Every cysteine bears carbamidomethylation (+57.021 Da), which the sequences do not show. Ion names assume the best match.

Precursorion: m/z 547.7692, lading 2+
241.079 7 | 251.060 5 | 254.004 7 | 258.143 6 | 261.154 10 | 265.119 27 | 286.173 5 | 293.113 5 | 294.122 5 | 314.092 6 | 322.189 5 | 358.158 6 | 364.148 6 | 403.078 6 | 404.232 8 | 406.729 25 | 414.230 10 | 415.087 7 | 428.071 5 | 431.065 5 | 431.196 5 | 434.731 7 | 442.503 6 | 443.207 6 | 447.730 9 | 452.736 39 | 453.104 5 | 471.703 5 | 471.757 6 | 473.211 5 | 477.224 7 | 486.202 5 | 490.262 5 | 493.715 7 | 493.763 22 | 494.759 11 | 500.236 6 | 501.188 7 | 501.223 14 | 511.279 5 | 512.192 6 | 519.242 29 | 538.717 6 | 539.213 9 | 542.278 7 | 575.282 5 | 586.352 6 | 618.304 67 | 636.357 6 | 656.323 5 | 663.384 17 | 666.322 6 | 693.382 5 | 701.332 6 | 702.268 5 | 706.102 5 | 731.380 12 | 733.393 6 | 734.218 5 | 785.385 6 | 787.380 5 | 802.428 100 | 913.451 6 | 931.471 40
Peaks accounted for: {"y2": 261.154, "y4": 519.242, "y5": 618.304, "y6": 731.380, "y7": 802.428, "y8": 931.471, "b2": 293.113, "b3": 364.148, "y4-H2O": 501.223, "y8-H2O": 913.451, "a2": 265.119, "internal VEE": 358.158}
First choice: YEAIVEENK
Estimated confidence: secure, 99%
PTMs: none | Formula: C48H75N11O18 | Monoisotopic mass: 1093.5292 Da | Precursor error: -4.8 ppm | Cleavages seen: 6 of 8 | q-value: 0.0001 | Protein match: c-Myc-binding protein (MYCBP, Q2TBP7) | Taxon: Bos taurus | Precursor neutral mass: 1093.524 Da

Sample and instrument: The sample originates from Bos taurus. Proteins were digested with trypsin. Spectra from timsTOF.